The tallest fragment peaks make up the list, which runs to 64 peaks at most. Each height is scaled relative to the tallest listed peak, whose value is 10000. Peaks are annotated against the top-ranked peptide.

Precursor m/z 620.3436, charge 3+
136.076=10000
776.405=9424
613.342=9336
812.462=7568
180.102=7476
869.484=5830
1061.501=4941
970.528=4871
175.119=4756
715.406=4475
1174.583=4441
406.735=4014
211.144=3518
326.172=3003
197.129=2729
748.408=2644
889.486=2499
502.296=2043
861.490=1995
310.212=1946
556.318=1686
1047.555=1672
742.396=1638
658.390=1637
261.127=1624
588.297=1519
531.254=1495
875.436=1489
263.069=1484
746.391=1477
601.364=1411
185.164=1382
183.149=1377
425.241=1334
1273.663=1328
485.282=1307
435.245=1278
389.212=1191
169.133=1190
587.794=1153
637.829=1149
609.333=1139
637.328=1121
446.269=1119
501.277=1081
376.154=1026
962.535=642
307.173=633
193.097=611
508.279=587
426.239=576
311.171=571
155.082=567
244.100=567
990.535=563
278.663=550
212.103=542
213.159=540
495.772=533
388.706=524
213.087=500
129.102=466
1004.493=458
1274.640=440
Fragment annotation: 136.076 (immonium Y), 155.082 (internal GP), 175.119 (y1), 185.164 (internal VL-CO), 212.103 (internal GPG), 213.159 (internal VL), 278.663 (b6^2), 307.173 (b7^2), 311.171 (internal PGGV), 388.706 (b8^2), 389.212 (y3), 406.735 (y8^2), 426.239 (y9-H2O^2), 435.245 (y9^2), 485.282 (b5), 495.772 (b10^2), 502.296 (y4), 556.318 (b6), 601.364 (y5), 613.342 (b7), 658.390 (y6), 715.406 (y7), 748.408 (a8), 776.405 (b8), 812.462 (y8), 861.490 (a9), 869.484 (y9), 889.486 (b9), 962.535 (a10), 970.528 (y10), 990.535 (b10), 1047.555 (b11)
Peptide call: RASAVAGYLTGPGGVLVDR
Confidence: 99%
Other contenders: n/a
Chemical formula: C81H135N25O25
Mass error: +1.5 ppm
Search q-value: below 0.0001
Protein match: Outer membrane protein (CCNA_00201, A0A0H3C5D4)
Organism: Caulobacter vibrioides
Further peaks fit a co-eluting peptide: IM[+15.9949]DPLVIGEEHYTVAR, charge 3, m/z 620.32; its peaks: 261.127 (b2), 376.154 (b3), 446.269 (y4), 609.333 (y5), 746.391 (y6), 875.436 (y7), 1061.501 (y9), 1174.583 (y10)

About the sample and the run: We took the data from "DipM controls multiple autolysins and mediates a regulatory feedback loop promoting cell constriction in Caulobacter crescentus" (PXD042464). The sample under study is from Caulobacter vibrioides. Conditions of this sample: strain: NA1000 derivative; material: cells; extract: anti-FLAG co-immunoprecipitation after formaldehyde crosslinking. Proteolysis was carried out with trypsin. The spectra come from Q Exactive Plus, and fragmentation was by HCD.